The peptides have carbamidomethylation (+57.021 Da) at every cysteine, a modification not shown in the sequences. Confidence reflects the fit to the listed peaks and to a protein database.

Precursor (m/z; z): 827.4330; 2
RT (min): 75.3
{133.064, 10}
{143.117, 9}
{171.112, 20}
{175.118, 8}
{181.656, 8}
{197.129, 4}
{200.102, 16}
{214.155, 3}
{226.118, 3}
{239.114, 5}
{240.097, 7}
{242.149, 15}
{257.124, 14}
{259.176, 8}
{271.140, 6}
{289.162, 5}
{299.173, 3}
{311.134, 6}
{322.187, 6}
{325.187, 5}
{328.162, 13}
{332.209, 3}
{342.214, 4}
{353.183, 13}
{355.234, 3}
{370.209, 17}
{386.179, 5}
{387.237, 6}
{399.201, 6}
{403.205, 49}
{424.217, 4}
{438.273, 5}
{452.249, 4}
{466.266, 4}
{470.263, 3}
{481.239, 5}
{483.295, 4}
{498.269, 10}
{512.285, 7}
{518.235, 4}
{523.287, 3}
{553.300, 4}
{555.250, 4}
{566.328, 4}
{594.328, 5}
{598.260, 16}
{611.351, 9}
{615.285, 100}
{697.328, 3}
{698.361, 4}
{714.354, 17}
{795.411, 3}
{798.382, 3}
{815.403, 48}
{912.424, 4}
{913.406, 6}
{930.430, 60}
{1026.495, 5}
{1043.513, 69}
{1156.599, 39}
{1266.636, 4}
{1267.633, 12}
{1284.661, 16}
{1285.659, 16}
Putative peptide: VAAQQLLDTVPDNGGR
Probability: 99%
Formula: C69H116N22O25; Theoretical neutral mass: 1652.8482 Da; Mass error: +2.0 ppm; Explained intensity: 85%; Bonds covered: 13 of 15; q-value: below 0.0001; Source protein: Oxidative stress regulator AosR (aosR, P9WM25); Residues: 136-151
Assigned peaks: 143.117 -> a2, 171.112 -> b2, 175.118 -> y1, 197.129 -> internal-VP, 200.102 -> internal-AQ, 214.155 -> a3, 242.149 -> b3, 257.124 -> internal-QQ, 271.140 -> internal-AAQ, 289.162 -> y3, 328.162 -> internal-AQQ, 342.214 -> a4, 353.183 -> b4-NH3, 355.234 -> internal-QLL, 370.209 -> b4, 386.179 -> y4-NH3, 399.201 -> y8-H2O++, 403.205 -> y4, 470.263 -> internal-QLLD, 481.239 -> b5-NH3, 483.295 -> internal-QQLL, 498.269 -> b5, 518.235 -> y5, 594.328 -> b6-NH3, 598.260 -> y6-NH3, 611.351 -> b6, 615.285 -> y6, 697.328 -> y7-NH3, 714.354 -> y7, 798.382 -> y8-NH3, 815.403 -> y8, 912.424 -> y9-H2O, 913.406 -> y9-NH3, 930.430 -> y9, 1026.495 -> y10-NH3, 1043.513 -> y10, 1156.599 -> y11, 1266.636 -> y12-H2O, 1267.633 -> y12-NH3, 1284.661 -> y12, 1285.659 -> y12 M+1

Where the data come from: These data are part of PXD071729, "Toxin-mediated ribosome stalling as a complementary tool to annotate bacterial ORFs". Sample species: Mycobacterium tuberculosis H37Rv. Proteins were subjected to digestion with trypsin. Note that the instrument was Orbitrap Eclipse.